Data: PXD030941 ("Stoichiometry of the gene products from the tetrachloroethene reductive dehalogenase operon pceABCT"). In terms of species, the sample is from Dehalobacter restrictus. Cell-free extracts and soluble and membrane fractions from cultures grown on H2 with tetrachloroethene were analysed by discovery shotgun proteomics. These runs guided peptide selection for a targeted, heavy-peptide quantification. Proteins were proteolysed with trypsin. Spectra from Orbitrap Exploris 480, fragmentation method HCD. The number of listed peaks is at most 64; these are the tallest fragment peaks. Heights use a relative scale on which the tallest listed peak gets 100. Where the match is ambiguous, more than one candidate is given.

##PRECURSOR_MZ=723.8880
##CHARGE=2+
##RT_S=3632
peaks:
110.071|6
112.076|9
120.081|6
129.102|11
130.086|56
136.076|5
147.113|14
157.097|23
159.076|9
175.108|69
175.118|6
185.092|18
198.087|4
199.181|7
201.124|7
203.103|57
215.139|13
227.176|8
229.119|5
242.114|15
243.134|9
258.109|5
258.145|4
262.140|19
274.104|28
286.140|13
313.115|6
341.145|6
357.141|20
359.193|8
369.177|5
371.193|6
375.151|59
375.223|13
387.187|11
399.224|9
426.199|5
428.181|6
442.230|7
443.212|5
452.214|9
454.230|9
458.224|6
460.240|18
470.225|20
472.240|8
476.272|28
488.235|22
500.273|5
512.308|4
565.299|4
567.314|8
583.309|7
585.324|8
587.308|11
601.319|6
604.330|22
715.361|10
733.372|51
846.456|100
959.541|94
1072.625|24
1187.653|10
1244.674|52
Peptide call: TTGDIILEQTLDK (secure)
Formula: C62H107N15O24
Monoisotopic mass: 1445.7613 Da
Precursor mass error: +0.1 ppm
Backbone bonds with an ion: 11 of 12
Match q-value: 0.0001
Protein match: Porphobilinogen deaminase (hemC, A0A857DMG3)
Observed mass: 1445.761 Da
Order not fixed by the main ion series: none
Assigned peaks:
y7: 846.456
y8: 959.541
a2: 175.108
b4: 375.151
b2: 203.103
y1-NH3: 130.086
y11: 1244.674
y6: 733.372
TGD internal: 274.104
y4: 476.272
y9: 1072.625
y5: 604.330
b5: 488.235
b4-H2O: 357.141
b5-H2O: 470.225
y2: 262.140
b2-H2O: 185.092
a5: 460.240
b3-H2O: 242.114
y1: 147.113
TL internal: 215.139
y3: 375.223
GDI internal: 286.140
y5-NH3: 587.308
y1-H2O: 129.102
TGDI internal: 387.187
y10: 1187.653
TG internal: 159.076
LE internal: 243.134
GDII internal: 399.224
II internal: 227.176
y10-H2O++: 585.324
LEQT internal: 472.240
II-CO internal: 199.181
DI-CO internal: 201.124
b6-H2O: 583.309
LEQ internal: 371.193
b6: 601.319
QTLD internal: 458.224
DI internal: 229.119
EQ internal: 258.109